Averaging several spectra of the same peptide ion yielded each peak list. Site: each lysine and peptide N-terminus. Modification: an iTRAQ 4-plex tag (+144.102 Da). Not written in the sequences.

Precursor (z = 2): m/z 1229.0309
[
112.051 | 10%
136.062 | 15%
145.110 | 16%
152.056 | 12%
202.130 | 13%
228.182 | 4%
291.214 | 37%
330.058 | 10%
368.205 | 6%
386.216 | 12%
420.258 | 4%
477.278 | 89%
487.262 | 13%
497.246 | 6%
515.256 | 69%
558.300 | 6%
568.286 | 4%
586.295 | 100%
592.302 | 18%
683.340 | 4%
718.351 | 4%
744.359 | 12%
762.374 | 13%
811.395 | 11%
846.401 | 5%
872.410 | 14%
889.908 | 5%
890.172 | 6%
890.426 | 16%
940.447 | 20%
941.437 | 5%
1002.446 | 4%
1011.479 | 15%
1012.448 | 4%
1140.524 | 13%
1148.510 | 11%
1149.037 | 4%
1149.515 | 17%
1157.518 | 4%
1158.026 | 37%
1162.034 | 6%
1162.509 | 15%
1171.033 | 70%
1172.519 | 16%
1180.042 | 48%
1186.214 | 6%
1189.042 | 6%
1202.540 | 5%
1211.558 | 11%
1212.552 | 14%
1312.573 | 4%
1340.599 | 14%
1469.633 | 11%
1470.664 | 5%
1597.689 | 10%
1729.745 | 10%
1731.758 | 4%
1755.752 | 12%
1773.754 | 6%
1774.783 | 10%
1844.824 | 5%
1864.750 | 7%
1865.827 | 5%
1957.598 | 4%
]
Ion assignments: 145.110 intact tag, 202.130 b1, 291.214 y1, 368.205 b3-18, 386.216 b3, 420.258 y2, 477.278 y3, 487.262 a4, 497.246 b4-18, 515.256 b4, 558.300 a5, 568.286 b5-18, 586.295 b5, 592.302 y4, 683.340 b6, 762.374 y6-98, 811.395 b7, 890.426 y8-98, 940.447 b8, 941.437 b8 isotope, 1011.479 b9, 1140.524 b10, 1148.510 y10-98, 1180.042 p-98^2, 1211.558 b11, 1212.552 b11 isotope, 1340.599 b12, 1469.633 b13, 1597.689 b15, 1773.754 y16-98, 1774.783 y16-98 isotope, 1844.824 y17-98
Proposed peptide: GPSEAPQEAEAEEGATS[+79.9663]DGEK [80%]; or GPSEAPQEAEAEEGAT[+79.9663]SDGEK [20%]
Protein's organism: Mus musculus

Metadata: Sample organism: Mus musculus. Fragmentation was done with HCD.